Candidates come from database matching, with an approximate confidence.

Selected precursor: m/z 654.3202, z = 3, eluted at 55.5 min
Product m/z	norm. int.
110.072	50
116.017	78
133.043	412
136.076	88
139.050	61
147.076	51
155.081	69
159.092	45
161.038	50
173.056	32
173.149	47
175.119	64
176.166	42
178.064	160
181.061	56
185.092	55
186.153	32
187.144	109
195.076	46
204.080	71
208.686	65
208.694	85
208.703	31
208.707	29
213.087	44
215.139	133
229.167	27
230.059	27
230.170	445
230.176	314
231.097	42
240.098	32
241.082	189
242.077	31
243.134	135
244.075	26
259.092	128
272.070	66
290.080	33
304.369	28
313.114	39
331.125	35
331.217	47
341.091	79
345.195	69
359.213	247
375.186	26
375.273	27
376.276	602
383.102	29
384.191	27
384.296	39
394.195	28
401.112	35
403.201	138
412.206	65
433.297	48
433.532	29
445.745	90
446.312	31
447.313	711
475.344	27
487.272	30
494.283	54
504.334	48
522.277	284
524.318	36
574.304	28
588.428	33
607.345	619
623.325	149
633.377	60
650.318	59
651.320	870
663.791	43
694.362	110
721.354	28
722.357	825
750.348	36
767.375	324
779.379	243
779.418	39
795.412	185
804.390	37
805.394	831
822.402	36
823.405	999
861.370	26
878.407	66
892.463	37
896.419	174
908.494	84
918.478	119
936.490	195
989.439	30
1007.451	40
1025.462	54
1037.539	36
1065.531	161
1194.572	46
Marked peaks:
m/z 376.276: y1 +K(tmt)
m/z 447.313: y2 +A
m/z 607.345: y3 +C(cam)
m/z 767.375: y4 +C(cam)
m/z 384.191: y4²⁺
m/z 896.419: y5 +E
m/z 1025.462: y6 +E
m/z 359.213: b1 +(tmt)-E
m/z 522.277: b2 +Y
m/z 651.320: b3 +E
m/z 722.357: b4 +A
m/z 823.405: b5 +T
m/z 936.490: b6 +L
m/z 1065.531: b7 +E
m/z 1194.572: b8 +E
m/z 750.348: y4-NH3
m/z 878.407: y5-H2O
m/z 1007.451: y6-H2O
m/z 805.394: b5-H2O
m/z 918.478: b6-H2O
m/z 331.217: a1
m/z 494.283: a2
m/z 623.325: a3
m/z 694.362: a4
m/z 795.412: a5
m/z 908.494: a6
m/z 1037.539: a7
m/z 187.144: internal TL-CO
m/z 215.139: internal TL
m/z 231.097: internal EE-CO
m/z 241.082: internal EE-H2O
m/z 243.134: internal LE
m/z 259.092: internal EE
m/z 272.070: internal EC(cam)-H2O
m/z 290.080: internal EC(cam)
m/z 133.043: Imm-C(cam)
m/z 136.076: Imm-Y
m/z 230.170: whole tag
Possible identities:
#1 (tmt)-EYEATLEEC(cam)C(cam)AK(tmt)	very strong
PTMs: a TMT 6/10/11-plex tag on the N-terminus, carbamidomethylation on C9, carbamidomethylation on C10 and a TMT 6/10/11-plex tag on K12
Calculated monoisotopic mass: 1959.9324 Da
Precursor error: +3.3 ppm
Intensity explained: 74%
Bonds covered: 11 of 11
Protein match: Albumin (ALB, P02769)

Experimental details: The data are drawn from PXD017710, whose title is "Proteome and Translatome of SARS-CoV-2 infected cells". Organism(s): Homo sapiens. Sample conditions: run type: fraction series; material: cells; fraction: 1. Digestion enzyme: trypsin. Mass spectrometer Q Exactive HF, fragmentation HCD.